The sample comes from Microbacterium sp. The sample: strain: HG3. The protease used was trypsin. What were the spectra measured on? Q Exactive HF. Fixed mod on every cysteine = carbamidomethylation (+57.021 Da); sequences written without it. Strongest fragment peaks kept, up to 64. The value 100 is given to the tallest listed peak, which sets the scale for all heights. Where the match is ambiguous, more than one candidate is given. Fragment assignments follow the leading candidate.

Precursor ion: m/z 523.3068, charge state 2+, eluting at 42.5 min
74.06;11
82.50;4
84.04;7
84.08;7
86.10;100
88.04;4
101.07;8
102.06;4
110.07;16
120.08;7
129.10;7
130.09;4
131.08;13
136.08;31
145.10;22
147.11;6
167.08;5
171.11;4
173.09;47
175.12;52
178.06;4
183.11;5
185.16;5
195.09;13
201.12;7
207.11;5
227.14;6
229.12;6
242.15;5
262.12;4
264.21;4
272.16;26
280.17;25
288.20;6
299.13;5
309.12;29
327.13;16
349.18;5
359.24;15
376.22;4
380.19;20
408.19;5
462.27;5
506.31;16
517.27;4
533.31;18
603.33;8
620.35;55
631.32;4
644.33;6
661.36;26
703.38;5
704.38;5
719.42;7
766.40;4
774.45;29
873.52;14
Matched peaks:
  175.12 y(1) +R
  349.18 y(3) +SS
  462.27 y(4) +L
  533.31 y(5) +A
  661.36 y(6) +Q
  774.45 y(7) +L
  873.52 y(8) +V
  173.09 b(2) +TA
  272.16 b(3) +V
  644.33 y(6)-NH3
  74.06 a(1)
  145.10 a(2)
  171.11 int AV
  183.11 int LS-H2O
  201.12 int LS
  242.15 int LQ
  84.04 immonium Q-NH3
  86.10 immonium L/I
  101.07 immonium Q
Candidate: TAVLQALSSR
Posterior probability: 90%
Modifications: none | Chemical formula: C44H80N14O15 | Monoisotopic mass: 1044.5928 Da | Mass error: +6.0 ppm | Intensity explained: 50% | Backbone bonds with an ion: 7 of 9 | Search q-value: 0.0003